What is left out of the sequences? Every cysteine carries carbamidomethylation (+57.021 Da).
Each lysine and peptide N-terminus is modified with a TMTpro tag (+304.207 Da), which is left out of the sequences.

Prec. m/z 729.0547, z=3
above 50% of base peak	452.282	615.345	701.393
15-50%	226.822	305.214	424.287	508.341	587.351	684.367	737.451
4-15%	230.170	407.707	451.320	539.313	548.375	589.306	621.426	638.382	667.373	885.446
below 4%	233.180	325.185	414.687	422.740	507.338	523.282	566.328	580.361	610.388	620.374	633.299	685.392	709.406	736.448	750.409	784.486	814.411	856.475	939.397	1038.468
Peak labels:
451.320: y1 +K
580.361: y2 +E
709.406: y3 +E
856.475: y4 +F
452.282: b1 +F
539.313: b2 +S
667.373: b3 +Q
814.411: b4 +M(ox)
885.446: b5 +A
750.409: b4-CH4SO
424.287: a1
305.214: cleaved tag
Candidates, best first:
1) FSQM(ox)APISFFEEK - 0.99
Calculated mass: 2184.1422 Da | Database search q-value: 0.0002 | From protein: Fumarate hydratase class I (fumB, Q6ML67) | Location: 216-228 | Organism: Bdellovibrio bacteriovorus | Order not shown by the fragments: P6-F9

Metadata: Taxonomy: Bdellovibrio bacteriovorus HD100. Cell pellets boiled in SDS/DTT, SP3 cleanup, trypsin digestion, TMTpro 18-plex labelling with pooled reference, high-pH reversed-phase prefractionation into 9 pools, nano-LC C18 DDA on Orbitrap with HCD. The sample: strain: HD100 and K-12 MG1655; material: cell pellet; genotype: wild type; medium: Ca/HEPES buffer. The sample was digested using trypsin. The measurements were made on Orbitrap Fusion Lumos.